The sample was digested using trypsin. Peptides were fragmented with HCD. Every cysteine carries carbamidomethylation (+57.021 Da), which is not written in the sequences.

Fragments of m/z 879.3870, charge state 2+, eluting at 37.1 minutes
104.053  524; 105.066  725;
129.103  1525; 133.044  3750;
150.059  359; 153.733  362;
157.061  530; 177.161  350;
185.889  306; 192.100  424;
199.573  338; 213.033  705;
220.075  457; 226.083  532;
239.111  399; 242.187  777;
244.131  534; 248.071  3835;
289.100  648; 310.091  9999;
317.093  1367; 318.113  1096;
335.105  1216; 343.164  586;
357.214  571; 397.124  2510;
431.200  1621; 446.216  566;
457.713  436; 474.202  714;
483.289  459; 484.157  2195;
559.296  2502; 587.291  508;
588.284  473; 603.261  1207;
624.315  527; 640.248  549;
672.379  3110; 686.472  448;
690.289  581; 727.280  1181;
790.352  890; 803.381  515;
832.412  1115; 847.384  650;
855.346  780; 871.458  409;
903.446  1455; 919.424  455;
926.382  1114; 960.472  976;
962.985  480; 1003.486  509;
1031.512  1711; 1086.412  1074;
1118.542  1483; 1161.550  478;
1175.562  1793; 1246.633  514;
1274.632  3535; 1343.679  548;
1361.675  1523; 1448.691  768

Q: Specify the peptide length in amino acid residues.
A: The peptide is 17 residues long.

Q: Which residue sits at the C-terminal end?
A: M = methionine.

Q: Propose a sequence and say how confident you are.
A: IKDAMICAGASGVSSCM, probability 0.99

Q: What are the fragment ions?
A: y2 = 310.091, int. SC = 248.071, imm. C(cam) = 133.044, b13 = 1274.632, b6 = 672.379, y3 = 397.124, b5 = 559.296, y4 = 484.157, b12 = 1175.562, b10 = 1031.512, int. DAMI = 431.200, b14 = 1361.675, b11 = 1118.542, b8 = 903.446, int. SSC-18 = 317.093, int. SSC = 335.105, y7 = 727.280, b7 = 832.412, y10 = 926.382, int. DAM = 318.113, y11 = 1086.412, b9 = 960.472, y9 = 855.346, b2 = 242.187, b15 = 1448.691, int. CAG = 289.100, b3 = 357.214, y6 = 640.248, int. KD = 244.131, imm. M = 104.053, a13 = 1246.633, b12^2 = 588.284, int. SC-28 = 220.075, y1 = 150.059

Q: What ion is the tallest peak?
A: m/z: 310.091 | Ion: y2 | Description: the last 2 residues (CM), charge 1+

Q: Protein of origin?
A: Chymotrypsinogen A (P00766, Bos taurus), residues 176 to 192 (other genes whose proteins hold it: 1).

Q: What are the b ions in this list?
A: b2, b3, b5, b6, b7, b8, b9, b10, b11, b12, b13, b14 and b15.

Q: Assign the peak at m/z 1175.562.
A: The identity of the m/z 1175.562 peak is b12: the first 12 residues (IKDAMICAGASG), charge 1+.